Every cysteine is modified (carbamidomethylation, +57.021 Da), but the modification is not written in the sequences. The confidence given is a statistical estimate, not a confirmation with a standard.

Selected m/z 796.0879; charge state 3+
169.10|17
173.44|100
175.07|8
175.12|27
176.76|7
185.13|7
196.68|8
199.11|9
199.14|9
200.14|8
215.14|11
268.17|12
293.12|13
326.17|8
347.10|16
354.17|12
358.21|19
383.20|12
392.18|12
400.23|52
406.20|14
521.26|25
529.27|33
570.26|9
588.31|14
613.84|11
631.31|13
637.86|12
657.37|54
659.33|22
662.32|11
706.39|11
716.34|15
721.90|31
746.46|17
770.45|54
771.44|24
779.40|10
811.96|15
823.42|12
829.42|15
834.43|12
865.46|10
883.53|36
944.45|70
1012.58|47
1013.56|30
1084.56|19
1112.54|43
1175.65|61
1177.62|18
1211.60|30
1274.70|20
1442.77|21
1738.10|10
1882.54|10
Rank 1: KACDALGLDPAVYELLKEPQR (near certain, 99%)
Modified residues: only the fixed ones
Chemical formula: C105H172N28O33S
Calculated mass: 2385.2362 Da
Explained intensity: 61%
Bond coverage: 14 of 20
Protein match: Glutamate dehydrogenase (gluD, D5RE87)
Protein positions: 18-38
Species: Fusobacterium nucleatum
Order not shown by the fragments: K1-A2, C3-G7, P19-Q20
Fragment ions: b9 = 944.45, y9 = 1175.65, y5 = 657.37, y6 = 770.45, y3 = 400.23, y8 = 1012.58, b11 = 1112.54, y7 = 883.53, y4 = 529.27, y12^2 = 721.90, b12 = 1211.60, y1 = 175.12, b10^2 = 521.26, y10 = 1274.70, int PA = 169.10, int ACD = 347.10, b8 = 829.42, b7 = 716.34, b8-18^2 = 406.20, int YE = 293.12, int VYE = 392.18, y10^2 = 637.86, y3-17 = 383.20, y13^2 = 779.40, b16^2 = 865.46, b2 = 200.14, int AL = 185.13

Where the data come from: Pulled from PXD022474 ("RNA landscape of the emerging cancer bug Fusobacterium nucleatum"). The sample under study is from Fusobacterium nucleatum subsp. nucleatum ATCC 23726. The study maps the RNA landscape of Fusobacterium nucleatum and tests the regulatory sRNA FoxI by proteomics. Total protein or outer membrane fractions were analysed from bacteria carrying an empty vector, a FoxI overexpression plasmid, or a plasmid expressing the mutant FoxI-3C, with a gel region of interest analysed. Sample conditions: strain: ATCC 23726. Protease for the digest: trypsin. The fragmentation method was HCD, and the measurements were made on Orbitrap Fusion.